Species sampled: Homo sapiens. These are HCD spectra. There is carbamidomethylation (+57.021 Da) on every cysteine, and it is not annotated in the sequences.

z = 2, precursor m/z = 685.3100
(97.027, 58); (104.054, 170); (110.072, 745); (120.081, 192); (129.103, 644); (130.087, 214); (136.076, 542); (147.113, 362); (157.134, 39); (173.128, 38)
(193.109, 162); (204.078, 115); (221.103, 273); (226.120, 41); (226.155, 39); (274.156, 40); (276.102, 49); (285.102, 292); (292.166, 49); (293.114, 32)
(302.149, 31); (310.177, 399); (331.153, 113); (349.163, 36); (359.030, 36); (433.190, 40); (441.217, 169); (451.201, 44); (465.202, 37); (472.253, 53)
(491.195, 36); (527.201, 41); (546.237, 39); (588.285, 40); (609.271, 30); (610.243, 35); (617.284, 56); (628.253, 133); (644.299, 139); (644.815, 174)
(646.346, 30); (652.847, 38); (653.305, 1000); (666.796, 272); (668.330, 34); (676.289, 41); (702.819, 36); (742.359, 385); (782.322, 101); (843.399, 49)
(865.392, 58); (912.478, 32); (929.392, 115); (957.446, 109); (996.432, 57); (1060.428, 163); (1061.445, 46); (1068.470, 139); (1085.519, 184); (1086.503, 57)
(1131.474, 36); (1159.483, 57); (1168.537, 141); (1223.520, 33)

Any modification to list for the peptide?
Yes. Modification list: oxidation on M2.

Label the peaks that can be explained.
104.054 [Imm-M] | 110.072 [Imm-H] | 120.081 [Imm-F] | 129.103 [y1-H2O] | 130.087 [y1-NH3] | 136.076 [Imm-Y] | 147.113 [y1] | 221.103 [b2-CH4SO] | 276.102 [int(M(+15.99)Q)] | 285.102 [b2] | 292.166 [y2-H2O] | 302.149 [int(PGF)] | 310.177 [y2] | 349.163 [b3-CH4SO] | 433.190 [int(PGFM)] | 441.217 [y3] | 465.202 [b8++] | 491.195 [int(M(+15.99)QNT)] | 527.201 [b4] | 588.285 [y4] | 610.243 [b5-H2O] | 628.253 [b5] | 653.305 [parent-CH4SO++] | 676.289 [parent-H2O++] | 742.359 [y6] | 782.322 [b7] | 843.399 [y7] | 865.392 [b8-CH4SO] | 929.392 [b8] | 957.446 [y8] | 996.432 [b9-CH4SO] | 1060.428 [b9] | 1068.470 [y9-NH3] | 1085.519 [y9] | 1223.520 [b10]

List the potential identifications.
- HM(+15.99)QNTPGFMYK (99%)

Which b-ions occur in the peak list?
b2, b4, b5, b7, b8, b9 and b10.

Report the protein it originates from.
ATP-dependent RNA helicase DDX18 (DDX18, Q9NVP1), residues 315 to 325.

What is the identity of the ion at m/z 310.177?
For m/z 310.177, the assignment is y2: the last 2 residues (YK), charge 1+.

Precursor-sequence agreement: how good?
Theoretical m/z 685.3050; mass error +7.3 ppm.